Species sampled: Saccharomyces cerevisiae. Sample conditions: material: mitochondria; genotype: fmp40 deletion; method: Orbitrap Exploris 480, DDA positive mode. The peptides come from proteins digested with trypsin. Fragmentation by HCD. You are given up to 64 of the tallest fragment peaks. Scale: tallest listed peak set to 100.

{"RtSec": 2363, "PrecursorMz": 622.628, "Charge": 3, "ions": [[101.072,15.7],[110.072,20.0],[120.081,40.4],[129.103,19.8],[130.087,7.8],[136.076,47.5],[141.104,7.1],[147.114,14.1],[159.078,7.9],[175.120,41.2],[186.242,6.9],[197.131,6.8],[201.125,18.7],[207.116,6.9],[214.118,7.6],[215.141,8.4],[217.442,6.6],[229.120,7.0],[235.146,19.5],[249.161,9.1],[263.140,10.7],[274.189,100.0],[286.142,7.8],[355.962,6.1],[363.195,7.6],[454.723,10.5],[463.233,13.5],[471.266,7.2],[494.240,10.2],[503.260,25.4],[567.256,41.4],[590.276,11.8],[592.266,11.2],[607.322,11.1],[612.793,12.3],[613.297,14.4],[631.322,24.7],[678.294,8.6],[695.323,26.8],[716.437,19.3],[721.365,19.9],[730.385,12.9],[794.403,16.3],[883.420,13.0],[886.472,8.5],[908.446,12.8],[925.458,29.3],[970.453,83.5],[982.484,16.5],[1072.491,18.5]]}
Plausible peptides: {"DLQHINFGM(+15.99)VQGM(+15.99)STR": 0.99}
Elemental formula: C77H124N24O26S2
Intensity explained: 45%
Backbone bonds with an ion: 10 of 15
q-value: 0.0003
Protein match: Arginine--tRNA ligase, mitochondrial (MSR1, P38714)
Protein positions: 432-447
Species: Saccharomyces cerevisiae
Assignments: y1+ +R at 175.120, y3+ +ST at 363.195, y5+ +GM(+15.99) at 567.256, y6+ +Q at 695.323, b2+ +DL at 229.120, b4+ +QH at 494.240, b5+ +I at 607.322, b6+ +N at 721.365, b8+ +FG at 925.458, b8++ at 463.233, b9+ +M(+15.99) at 1072.491, y5-CH4SO+ at 503.260, y6-CH4SO+ at 631.322, y6-NH3+ at 678.294, y7-CH4SO+ at 730.385, b8-NH3+ at 908.446, b8-NH3++ at 454.723, a2+ at 201.125, immonium Q at 101.072, immonium H at 110.072, immonium F at 120.081